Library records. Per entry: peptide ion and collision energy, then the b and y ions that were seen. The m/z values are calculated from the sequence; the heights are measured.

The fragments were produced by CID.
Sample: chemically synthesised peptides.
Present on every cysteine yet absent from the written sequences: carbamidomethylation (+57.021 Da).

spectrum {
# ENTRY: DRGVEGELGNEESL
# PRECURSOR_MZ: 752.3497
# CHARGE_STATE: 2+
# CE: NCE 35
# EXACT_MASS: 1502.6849
mass	INTENSITY	Annotation
219.134	50	y2+
272.135	26	b2+
329.157	21	b3+
348.177	57	y3+
372.170	3	b7++
428.225	232	b4+
428.712	232	b8++
457.222	3	b9++
477.219	50	y4+
514.244	15	b10++
557.268	430	b5+
578.765	105	b11++
591.262	65	y5+
614.289	111	b6+
643.286	251	b12++
648.284	356	y6+
686.802	1000	b13++
694.836	31	y13++
743.332	403	b7+
761.368	400	y7+
856.416	922	b8+
890.410	43	y8+
913.437	185	b9+
947.432	277	y9+
1027.480	254	b10+
1076.474	185	y10+
1156.523	285	b11+
1175.543	7	y11+
1232.564	56	y12+
1285.566	334	b12+
1372.598	10	b13+
}

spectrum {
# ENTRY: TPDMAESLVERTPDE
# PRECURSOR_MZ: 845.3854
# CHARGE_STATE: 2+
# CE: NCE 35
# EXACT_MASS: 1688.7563
mass	INTENSITY	Annotation
263.087	27	y2+
314.135	99	b3+
360.140	436	y3+
423.204	5	y7++
445.175	82	b4+
461.188	289	y4+
516.212	127	b5+
523.262	3	y9++
587.783	11	y10++
615.295	76	b11++
617.289	690	y5+
623.302	5	y11++
645.255	217	b6+
665.819	256	b12++
688.822	12	y12++
714.345	147	b13++
732.287	213	b7+
746.332	874	y6+
746.335	874	y13++
771.859	719	b14++
794.862	208	y14++
845.371	3	b8+
845.400	3	y7+
944.439	276	b9+
958.484	252	y8+
1045.516	572	y9+
1073.482	223	b10+
1174.559	397	y10+
1229.583	517	b11+
1245.596	281	y11+
1330.631	1000	b12+
1376.636	79	y12+
1491.663	47	y13+
1542.710	2	b14+
1588.716	1	y14+
}

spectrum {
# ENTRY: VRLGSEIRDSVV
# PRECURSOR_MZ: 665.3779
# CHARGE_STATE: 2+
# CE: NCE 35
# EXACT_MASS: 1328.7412
mass	INTENSITY	Annotation
217.155	12	y2+
256.177	67	b2+
304.187	2	y3+
321.682	3	b6++
344.703	4	y6++
369.261	18	b3+
378.224	5	b7++
409.224	9	y7++
419.214	4	y4+
426.282	28	b4+
456.275	168	b8++
481.251	13	y9++
513.314	37	b5+
513.788	1000	b9++
557.304	145	b10++
575.315	82	y5+
606.838	260	b11++
615.844	994	y11++
642.357	604	b6+
688.399	551	y6+
755.441	119	b7+
817.441	45	y7+
904.473	46	y8+
911.542	12	b8+
961.495	172	y9+
1026.569	5	b9+
1074.579	386	y10+
1113.601	4	b10+
1212.670	1	b11+
}

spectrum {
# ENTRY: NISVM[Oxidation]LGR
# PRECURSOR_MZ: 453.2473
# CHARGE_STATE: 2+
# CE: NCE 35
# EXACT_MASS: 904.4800
mass	INTENSITY	Annotation
175.119	13	y1+
228.134	248	b2+
232.140	18	y2+
246.634	1	y4++
296.168	3	y5++
315.166	22	b3+
339.684	8	y6++
345.224	26	y3+
396.226	73	y7++
414.235	7	b4+
492.260	79	y4+
561.270	11	b5+
591.328	84	y5+
674.354	11	b6+
678.360	1000	y6+
731.376	5	b7+
791.444	4	y7+
}

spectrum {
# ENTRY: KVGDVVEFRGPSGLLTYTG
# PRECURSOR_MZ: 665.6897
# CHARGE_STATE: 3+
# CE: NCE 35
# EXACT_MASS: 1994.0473
mass	INTENSITY	Annotation
228.171	2	b2+
250.147	1	b5++
285.192	2	b3+
299.682	2	b6++
340.150	44	y3+
364.203	1	b7++
400.219	10	b4+
437.737	3	b8++
441.198	32	y4+
499.287	10	b5+
515.788	64	b9++
544.298	10	b10++
554.282	38	y5+
561.301	3	y11++
598.356	30	b6+
634.835	230	y12++
636.341	40	b12++
699.357	8	y13++
721.394	138	b14++
724.388	6	y7+
727.398	34	b7+
777.936	476	b15++
798.425	6	y15++
811.420	4	y8+
828.459	586	b16++
855.938	5	y16++
874.467	7	b8+
884.449	7	y17++
908.472	3	y9+
909.991	1000	b17++
960.515	5	b18++
965.494	15	y10+
1030.568	1	b9+
1087.589	1	b10+
1121.595	2	y11+
1184.642	1	b11+
1271.674	1	b12+
1328.696	1	b13+
1595.843	1	y15+
}

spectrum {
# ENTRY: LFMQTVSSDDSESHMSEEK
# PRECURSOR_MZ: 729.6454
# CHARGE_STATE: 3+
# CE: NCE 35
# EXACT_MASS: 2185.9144
mass	INTENSITY	Annotation
261.160	792	b2+
276.155	144	y2+
312.139	9	y5++
380.668	7	y6++
392.200	221	b3+
405.198	62	y3+
424.184	54	y7++
488.706	22	y8++
492.230	201	y4+
520.259	277	b4+
532.222	206	y9++
589.735	223	y10++
621.307	309	b5+
623.271	161	y5+
647.249	336	y11++
690.765	1000	y12++
720.375	476	b6+
760.329	119	y6+
807.407	73	b7+
847.361	213	y7+
848.353	111	b15++
891.869	76	b16++
894.439	18	b8+
956.390	503	b17++
976.404	121	y8+
1009.466	36	b9+
1063.436	183	y9+
1124.493	42	b10+
1178.463	87	y10+
1211.525	8	b11+
1293.490	38	y11+
1340.568	20	b12+
1380.522	17	y12+
1427.599	2	b13+
1467.554	65	y13+
1564.658	1	b14+
1566.622	13	y14+
1667.670	14	y15+
1782.731	6	b16+
}

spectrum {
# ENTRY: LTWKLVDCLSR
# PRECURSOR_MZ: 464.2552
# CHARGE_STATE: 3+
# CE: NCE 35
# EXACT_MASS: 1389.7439
mass	INTENSITY	Annotation
175.119	2	y1+
188.121	7	y3++
215.139	104	b2+
262.151	26	y2+
265.160	1	b4++
268.136	12	y4++
325.650	30	y5++
371.237	27	b6++
375.184	42	y6++
375.235	42	y3+
401.218	2	b3+
428.750	28	b7++
495.774	38	y8++
508.765	8	b8++
529.313	3	b4+
535.266	61	y4+
565.307	8	b9++
588.813	1000	y9++
608.823	1	b10++
639.337	212	y10++
642.397	28	b5+
650.293	36	y5+
741.466	18	b6+
749.361	5	y6+
856.493	7	b7+
862.445	12	y7+
990.540	1	y8+
1016.523	5	b8+
}

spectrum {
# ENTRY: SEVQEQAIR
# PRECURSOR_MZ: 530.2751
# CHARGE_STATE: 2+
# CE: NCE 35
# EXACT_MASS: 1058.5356
mass	INTENSITY	Annotation
175.119	177	y1+
217.082	406	b2+
244.153	9	y4++
288.203	244	y2+
316.150	274	b3+
359.240	231	y3+
372.704	34	y6++
422.238	1000	y7++
444.209	174	b4+
486.759	18	y8++
487.299	312	y4+
573.251	140	b5+
616.341	580	y5+
701.310	122	b6+
744.400	762	y6+
772.347	204	b7+
843.468	619	y7+
885.431	303	b8+
972.511	2	y8+
}

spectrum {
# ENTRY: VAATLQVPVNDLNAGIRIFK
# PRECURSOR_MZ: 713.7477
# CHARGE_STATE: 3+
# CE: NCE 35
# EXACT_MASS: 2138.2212
mass	INTENSITY	Annotation
204.136	3	y3++
242.150	32	b3+
282.187	17	y4++
294.181	9	y2+
343.198	58	b4+
367.240	49	y6++
402.758	28	y7++
407.265	14	y3+
456.282	105	b5+
516.322	30	y9++
563.366	27	y4+
573.835	37	y10++
584.340	120	b6+
676.450	135	y5+
680.391	140	y12++
683.409	264	b7+
728.917	878	y13++
733.472	19	y6+
778.451	566	y14++
780.461	104	b8+
804.509	43	y7+
842.481	1000	y15++
879.530	27	b9+
899.023	465	y16++
918.552	31	y8+
923.531	29	b18++
949.547	399	y17++
985.065	727	y18++
993.573	17	b10+
997.065	42	b19++
1020.584	74	y19++
1031.636	13	y9+
1108.600	17	b11+
1146.663	4	y10+
1221.684	4	b12+
1260.706	2	y11+
1456.827	8	y13+
1463.785	2	b15+
1797.038	1	y16+
}

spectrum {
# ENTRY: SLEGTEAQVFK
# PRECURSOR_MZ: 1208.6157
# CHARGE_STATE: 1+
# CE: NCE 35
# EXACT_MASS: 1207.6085
mass	INTENSITY	Annotation
387.187	21	b4+
393.250	76	y3+
488.235	43	b5+
521.308	216	y4+
592.345	532	y5+
617.278	91	b6+
688.315	116	b7+
721.388	133	y6+
816.373	261	b8+
822.436	70	y7+
879.457	1000	y8+
915.442	477	b9+
1008.500	331	y9+
1062.510	131	b10+
1121.584	27	y10+
}

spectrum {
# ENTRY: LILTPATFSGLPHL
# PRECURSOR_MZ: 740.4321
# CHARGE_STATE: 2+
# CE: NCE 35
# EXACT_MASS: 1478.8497
mass	INTENSITY	Annotation
227.175	49	b2+
269.161	8	y2+
340.259	58	b3+
366.214	78	y3+
436.237	1	y8++
441.307	217	b4+
471.756	1	y9++
479.298	25	y4+
520.282	202	y10++
536.319	59	y5+
538.360	7	b5+
570.806	122	y11++
609.397	36	b6+
623.351	102	y6+
627.348	180	y12++
674.885	47	b13++
683.890	28	y13++
710.445	36	b7+
770.420	63	y7+
857.513	43	b8+
871.467	62	y8+
942.504	20	y9+
944.545	48	b9+
1001.567	27	b10+
1039.557	1000	y10+
1114.651	86	b11+
1140.605	214	y11+
1211.703	2	b12+
1253.689	175	y12+
1348.762	1	b13+
1366.773	1	y13+
}

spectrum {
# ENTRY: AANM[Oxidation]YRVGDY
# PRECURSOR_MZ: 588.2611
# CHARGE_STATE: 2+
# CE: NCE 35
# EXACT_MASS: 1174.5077
mass	INTENSITY	Annotation
182.081	110	y1+
257.124	42	b3+
297.108	120	y2+
305.153	1	y5++
354.130	88	y3+
362.166	13	b6++
404.160	173	b4+
411.700	51	b7++
440.211	25	b8++
453.198	529	y4+
460.203	5	y7++
497.724	792	b9++
517.224	1000	y8++
552.743	139	y9++
567.223	108	b5+
609.299	307	y5+
723.324	621	b6+
772.362	431	y6+
822.393	318	b7+
879.414	171	b8+
919.398	124	y7+
994.441	149	b9+
1033.441	110	y8+
1104.478	4	y9+
}

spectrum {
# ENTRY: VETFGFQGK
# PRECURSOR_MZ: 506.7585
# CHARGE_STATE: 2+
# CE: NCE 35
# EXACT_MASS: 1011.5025
mass	INTENSITY	Annotation
147.113	2	y1+
204.134	34	y2+
229.118	358	b2+
240.134	1	y4++
330.166	89	b3+
332.193	32	y3+
342.179	18	y6++
392.703	69	y7++
457.224	125	y8++
477.234	38	b4+
479.261	77	y4+
534.256	16	b5+
536.283	256	y5+
681.324	21	b6+
683.351	225	y6+
784.399	1000	y7+
809.383	33	b7+
866.404	17	b8+
913.441	45	y8+
}

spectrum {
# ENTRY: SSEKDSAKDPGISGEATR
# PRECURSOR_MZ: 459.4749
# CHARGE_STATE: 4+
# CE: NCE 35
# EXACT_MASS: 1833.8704
mass	INTENSITY	Annotation
138.587	1	y2++
174.106	7	y3++
175.071	37	b2+
175.119	37	y1+
238.627	18	y4++
267.138	124	y5++
274.122	52	b5++
276.167	115	y2+
304.114	3	b3+
310.654	784	y6++
317.638	3	b6++
347.204	414	y3+
349.165	12	b10+++
353.156	9	b7++
367.196	17	y7++
368.172	10	b11+++
395.706	2	y8++
401.211	6	y12+++
417.204	10	b8++
430.221	7	y13+++
432.209	10	b4+
434.877	648	b13+++
444.233	26	y9++
453.884	1	b14+++
468.564	1	y14+++
474.717	107	b9++
476.246	240	y4+
511.262	23	y15+++
523.243	9	b10++
533.268	354	y5+
547.236	31	b5+
551.754	624	b11++
554.260	35	b17+++
554.276	35	y16+++
565.794	4	y11++
583.287	4	y17+++
601.312	6	y12++
608.296	1000	b12++
620.300	197	y6+
634.268	12	b6+
644.828	3	y13++
651.812	397	b13++
680.323	103	b14++
705.305	21	b7+
733.384	1	y7+
744.844	55	b15++
766.389	1	y15++
780.363	4	b16++
790.405	1	y8+
833.400	3	b8+
948.427	5	b9+
1102.501	1	b11+
}